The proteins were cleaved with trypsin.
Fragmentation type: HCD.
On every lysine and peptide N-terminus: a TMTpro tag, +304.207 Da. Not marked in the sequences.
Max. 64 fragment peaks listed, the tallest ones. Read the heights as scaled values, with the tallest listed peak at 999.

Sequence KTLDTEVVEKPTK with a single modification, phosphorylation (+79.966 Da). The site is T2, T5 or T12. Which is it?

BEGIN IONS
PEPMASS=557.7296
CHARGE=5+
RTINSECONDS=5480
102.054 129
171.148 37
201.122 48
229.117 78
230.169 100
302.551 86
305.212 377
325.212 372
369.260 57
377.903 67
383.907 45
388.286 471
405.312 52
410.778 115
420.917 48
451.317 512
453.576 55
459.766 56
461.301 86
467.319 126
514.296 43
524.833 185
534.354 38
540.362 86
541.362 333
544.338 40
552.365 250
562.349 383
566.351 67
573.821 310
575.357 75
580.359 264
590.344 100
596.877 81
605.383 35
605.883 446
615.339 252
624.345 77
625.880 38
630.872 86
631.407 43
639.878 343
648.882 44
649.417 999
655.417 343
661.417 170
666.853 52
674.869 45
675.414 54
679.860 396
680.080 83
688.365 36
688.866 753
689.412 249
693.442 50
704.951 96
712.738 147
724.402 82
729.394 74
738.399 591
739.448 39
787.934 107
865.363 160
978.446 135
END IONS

ion(s): b2++ at 459.766 and b4++ at 573.821 | fits: T2 | does not fit: T5. Placement on T2 fits y3 at 649.417, b6++ at 688.866 and b7++ at 738.399; placement on T12 does not. The location is T2: KT[+79.9663]LDTEVVEKPTK.

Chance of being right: 99%
Ion assignments: {"y3": 649.417, "b6++": 688.866, "b7++": 738.399, "y1": 451.317, "y5++": 605.883, "b6-H2O++": 679.860, "internal-EK": 562.349, "intact tag": 305.212, "y3++": 325.212, "y6++": 655.417, "b6-H3PO4++": 639.878, "y4++": 541.362, "b4++": 573.821, "b5-H2O++": 615.339, "y2": 552.365, "b7-H3PO4++": 689.412, "b4-H3PO4++": 524.833, "internal-VEK": 661.417, "b10+++": 712.738, "Imm-E": 102.054, "b3-H3PO4++": 467.319, "b2-H3PO4++": 410.778, "b8++": 787.934, "y7++": 704.951, "y5-H2O++": 596.877, "internal-LD": 229.117, "b5++": 624.345, "b5-H3PO4++": 575.357, "b7-H2O++": 729.394, "b1++": 369.260, "b2++": 459.766, "internal-LD-CO": 201.122, "y3-H2O": 631.407, "internal-EK-H2O": 544.338, "y2-H2O": 534.354}